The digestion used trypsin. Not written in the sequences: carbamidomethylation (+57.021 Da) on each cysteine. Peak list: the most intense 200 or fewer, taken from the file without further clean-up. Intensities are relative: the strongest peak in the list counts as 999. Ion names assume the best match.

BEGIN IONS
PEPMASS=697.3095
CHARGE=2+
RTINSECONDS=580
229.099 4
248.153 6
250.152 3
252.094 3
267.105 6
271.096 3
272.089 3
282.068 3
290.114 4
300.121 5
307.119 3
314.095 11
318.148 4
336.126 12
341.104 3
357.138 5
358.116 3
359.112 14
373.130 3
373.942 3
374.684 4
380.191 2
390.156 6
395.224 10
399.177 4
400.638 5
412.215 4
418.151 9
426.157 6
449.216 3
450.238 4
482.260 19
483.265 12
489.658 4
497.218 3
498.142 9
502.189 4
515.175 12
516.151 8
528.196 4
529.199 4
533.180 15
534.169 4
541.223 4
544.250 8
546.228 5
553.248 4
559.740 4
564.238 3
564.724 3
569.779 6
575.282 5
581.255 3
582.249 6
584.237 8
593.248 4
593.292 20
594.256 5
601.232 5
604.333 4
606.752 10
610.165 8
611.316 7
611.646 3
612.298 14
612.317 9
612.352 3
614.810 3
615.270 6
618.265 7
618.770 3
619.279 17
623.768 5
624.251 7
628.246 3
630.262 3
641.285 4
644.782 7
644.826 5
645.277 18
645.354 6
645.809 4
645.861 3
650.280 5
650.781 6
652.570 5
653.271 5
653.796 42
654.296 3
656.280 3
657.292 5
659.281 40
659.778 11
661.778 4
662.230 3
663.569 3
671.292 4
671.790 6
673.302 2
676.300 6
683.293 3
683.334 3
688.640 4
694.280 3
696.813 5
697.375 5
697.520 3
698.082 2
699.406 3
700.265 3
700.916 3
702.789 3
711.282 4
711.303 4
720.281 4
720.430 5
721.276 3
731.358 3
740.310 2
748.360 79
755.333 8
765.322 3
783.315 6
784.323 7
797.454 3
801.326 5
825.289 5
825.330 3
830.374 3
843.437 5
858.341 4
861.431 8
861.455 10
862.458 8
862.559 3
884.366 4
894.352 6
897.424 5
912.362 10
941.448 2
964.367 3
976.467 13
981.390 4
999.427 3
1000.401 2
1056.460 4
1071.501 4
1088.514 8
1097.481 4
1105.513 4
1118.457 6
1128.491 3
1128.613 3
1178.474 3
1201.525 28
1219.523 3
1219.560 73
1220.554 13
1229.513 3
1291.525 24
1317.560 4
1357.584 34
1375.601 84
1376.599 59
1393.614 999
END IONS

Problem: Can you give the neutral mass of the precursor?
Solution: The m/z less the proton mass (1.00728), all multiplied by 2, is 1392.604 Da.

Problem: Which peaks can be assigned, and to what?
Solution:
ion	m/z
y3+ +FTK	395.224
y4+ +S	482.260
y6+ +HE	748.360
y6++	374.684
y7+ +L	861.455
y8+ +D	976.467
y9+ +E	1105.513
y10+ +N	1219.560
y11++ +S	653.796
b4+	418.151
b5+ +D	533.180
b7+ +LH	783.315
b8+ +E	912.362
b11++ +SFT	624.251
y5-H2O+	593.292
y7-H2O+	843.437
y9-H2O++	544.250
y10-H2O+	1201.525
y11-H2O++	644.782
y11-NH3++	645.277
b3-NH3+	272.089
b5-H2O+	515.175
b5-NH3+	516.151
b6-H2O+	628.246
b7-H2O+	765.322
b8-H2O+	894.352
b9-H2O+	981.390
b10-H2O++	564.724
b11-H2O+	1229.513
a7+	755.333
a8+	884.366
parent+	1393.614
int(LHE)	380.191
y4+ isotope	483.265
y11++ isotope	654.296
y7+ isotope	862.458
y10+ isotope	1220.554

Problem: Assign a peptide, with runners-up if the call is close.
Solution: SSNEDLHESFTK (confident, 99%)

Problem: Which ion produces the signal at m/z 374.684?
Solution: m/z 374.684 corresponds to y6++, i.e. the last 6 residues (HESFTK), charge 2+.

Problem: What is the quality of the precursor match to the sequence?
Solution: From the calculated m/z, 697.3151, an error of -8.1 ppm follows.